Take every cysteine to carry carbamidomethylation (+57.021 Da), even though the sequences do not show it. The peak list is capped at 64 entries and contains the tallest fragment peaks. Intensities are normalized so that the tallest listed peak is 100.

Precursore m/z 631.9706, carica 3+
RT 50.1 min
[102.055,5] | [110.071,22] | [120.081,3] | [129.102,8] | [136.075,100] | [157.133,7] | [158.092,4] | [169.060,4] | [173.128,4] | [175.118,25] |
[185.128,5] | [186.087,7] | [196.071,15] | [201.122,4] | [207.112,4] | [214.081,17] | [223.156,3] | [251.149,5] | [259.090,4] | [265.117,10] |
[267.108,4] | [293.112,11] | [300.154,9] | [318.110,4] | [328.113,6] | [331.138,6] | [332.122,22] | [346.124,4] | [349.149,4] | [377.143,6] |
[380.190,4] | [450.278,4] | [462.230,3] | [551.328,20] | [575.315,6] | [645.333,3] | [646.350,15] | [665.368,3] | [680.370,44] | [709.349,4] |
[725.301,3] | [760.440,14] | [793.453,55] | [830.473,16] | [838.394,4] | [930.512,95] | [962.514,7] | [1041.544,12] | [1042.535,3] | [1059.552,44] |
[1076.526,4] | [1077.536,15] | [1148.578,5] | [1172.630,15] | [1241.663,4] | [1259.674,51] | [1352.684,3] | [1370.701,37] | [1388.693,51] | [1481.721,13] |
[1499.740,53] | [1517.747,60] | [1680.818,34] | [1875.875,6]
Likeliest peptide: [Formyl]-NAYEESLEHLETFKR, probability 75%
Identified fragments: y1 +R at 175.118; y3 +FK at 450.278; y4 +T at 551.328; y5 +E at 680.370; y6 +L at 793.453; y7 +H at 930.512; y8 +E at 1059.552; y9 +L at 1172.630; y10 +S at 1259.674; y12 +EE at 1517.747; y13 +Y at 1680.818; b2 +[Formyl]-NA at 214.081; b3 +Y at 377.143; y1-NH3 at 158.092; y8-H2O at 1041.544; y8-NH3 at 1042.535; y10-H2O at 1241.663; y11-H2O at 1370.701; y12-H2O at 1499.740; b2-H2O at 196.071; a2 at 186.087; a3 at 349.149; internal-SL-CO at 173.128; internal-SL at 201.122; internal-HL-CO at 223.156; internal-HL at 251.149; internal-EE at 259.090; internal-YE-CO at 265.117; internal-EH at 267.108; internal-YE at 293.112; internal-EES-H2O at 328.113; internal-EES at 346.124; internal-LEH at 380.190; imm. E at 102.055; imm. H at 110.071; imm. F at 120.081; imm. Y at 136.075

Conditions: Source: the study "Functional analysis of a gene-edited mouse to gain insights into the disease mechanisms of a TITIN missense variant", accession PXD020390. organism=Mus musculus. Experimental condition: material: heart. The peptides result from digestion with trypsin. MS instrument: Q Exactive.